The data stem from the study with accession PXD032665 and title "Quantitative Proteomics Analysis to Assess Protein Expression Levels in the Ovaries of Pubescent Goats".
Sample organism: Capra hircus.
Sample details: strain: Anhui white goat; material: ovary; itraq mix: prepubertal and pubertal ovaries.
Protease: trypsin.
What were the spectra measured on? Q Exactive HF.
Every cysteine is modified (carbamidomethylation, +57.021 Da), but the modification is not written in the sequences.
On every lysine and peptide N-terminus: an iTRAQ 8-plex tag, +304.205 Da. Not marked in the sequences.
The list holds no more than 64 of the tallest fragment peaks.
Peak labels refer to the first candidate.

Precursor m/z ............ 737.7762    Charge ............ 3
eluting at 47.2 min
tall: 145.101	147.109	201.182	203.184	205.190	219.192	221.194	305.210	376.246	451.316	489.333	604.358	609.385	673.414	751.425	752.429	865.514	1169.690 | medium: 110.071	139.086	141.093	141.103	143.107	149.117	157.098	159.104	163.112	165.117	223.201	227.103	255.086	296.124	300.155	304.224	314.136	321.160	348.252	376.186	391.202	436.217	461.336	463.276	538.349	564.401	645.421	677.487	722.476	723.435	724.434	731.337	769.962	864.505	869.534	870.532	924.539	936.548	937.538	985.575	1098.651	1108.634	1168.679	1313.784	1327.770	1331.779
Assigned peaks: 451.32 y1 +K, 564.40 y2 +I, 677.49 y3 +I, 769.96 y12++, 463.28 b2 +TG, 673.41 b4 +PL, 924.54 b7 +PPG, 1108.63 b9 +PS, 1327.77 y10-NH3, 645.42 a4, 305.21 intact tag
Assignment: TGPLPPGPSPESIIIK (strong, 90%)
Modifications: only the fixed ones | Mass error: -3.1 ppm | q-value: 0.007
Probable second peptide in the scan: ALDFIASK/2 at m/z 736.95, with 489.33 b2, 538.35 y2, 604.36 b3, 609.39 y3, 751.43 b4, 864.51 b5, 869.53 y5